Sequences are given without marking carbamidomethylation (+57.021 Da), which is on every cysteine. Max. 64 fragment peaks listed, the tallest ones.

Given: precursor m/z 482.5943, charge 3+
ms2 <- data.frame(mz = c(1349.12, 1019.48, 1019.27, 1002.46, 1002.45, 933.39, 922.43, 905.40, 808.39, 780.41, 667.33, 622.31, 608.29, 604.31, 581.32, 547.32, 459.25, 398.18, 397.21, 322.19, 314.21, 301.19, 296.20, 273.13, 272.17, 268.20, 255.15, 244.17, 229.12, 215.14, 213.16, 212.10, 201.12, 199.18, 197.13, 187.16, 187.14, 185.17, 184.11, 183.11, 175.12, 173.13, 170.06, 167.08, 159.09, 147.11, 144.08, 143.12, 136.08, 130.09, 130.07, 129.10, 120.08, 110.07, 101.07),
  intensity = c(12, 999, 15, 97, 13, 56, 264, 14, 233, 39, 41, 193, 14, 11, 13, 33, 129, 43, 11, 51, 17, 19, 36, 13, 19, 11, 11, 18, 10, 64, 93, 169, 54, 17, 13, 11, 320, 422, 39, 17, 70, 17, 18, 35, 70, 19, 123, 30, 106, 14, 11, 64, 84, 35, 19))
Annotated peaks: imm. H (110.07), imm. F (120.08), imm. Y (136.08), imm. W (159.09), internal VT-CO (173.13), y1 (175.12), internal VT-H2O (183.11), internal PN-CO (184.11), a2 (185.17), internal TL-CO (187.14), internal TL-H2O (197.13), internal VT (201.12), internal PN (212.10), b2 (213.16), internal TL (215.14), b3-H2O (296.20), b3 (314.21), y2 (322.19), internal PNW (398.18), y3 (459.25), y4 (622.31), y5 (808.39), y6-NH3 (905.40), y6 (922.43), y7-NH3 (1002.46), y7 (1019.48)
Leading candidate: LVTLPNWYHFR
Chance of being right: 0.99
Next best: none
Mods: none
Chemical formula: C71H100N18O15
Calculated monoisotopic mass: 1444.7616 Da
Intensity explained: 84%
Cleavages seen: 9 of 10
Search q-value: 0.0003
Protein match: Cytochrome P450 (SMACR_06992, A0A8S8ZG74)
Species: Sordaria macrospora
Precursor neutral mass: 1444.761 Da
Residues the ladder does not order: L1-V2

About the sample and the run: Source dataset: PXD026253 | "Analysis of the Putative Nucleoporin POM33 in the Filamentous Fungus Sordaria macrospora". Source species: Sordaria macrospora. Enzyme used for proteolysis: trypsin. Run on Q Exactive HF. Note that fragments of known charge are reported as if singly charged.